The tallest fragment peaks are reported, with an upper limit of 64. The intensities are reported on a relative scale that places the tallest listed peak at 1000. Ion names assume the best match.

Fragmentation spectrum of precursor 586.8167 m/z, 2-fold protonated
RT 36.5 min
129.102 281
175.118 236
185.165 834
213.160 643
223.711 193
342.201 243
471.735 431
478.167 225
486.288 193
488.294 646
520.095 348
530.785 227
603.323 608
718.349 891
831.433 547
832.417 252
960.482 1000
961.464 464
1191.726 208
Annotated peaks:
- y1, 175.12
- y5, 718.35
- y6, 831.43
- y7, 960.48
- b2, 213.16
- b3, 342.20
- y7-H2O++, 471.74
- a2, 185.17
Candidate: VLELEERER
Probability correct: 99%
Monoisotopic mass: 1171.6197 Da; Precursor error: -0.7 ppm; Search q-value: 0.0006; From protein: Janus kinase and microtubule interacting protein 1 (Jakmip1, D3Z4U5); Protein positions: 598-606; Protein's organism: Mus musculus; Measured neutral mass: 1171.619 Da

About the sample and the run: The material is from Mus musculus. The proteins had been digested by trypsin. Which instrument and fragmentation? Orbitrap Exploris 480 and HCD.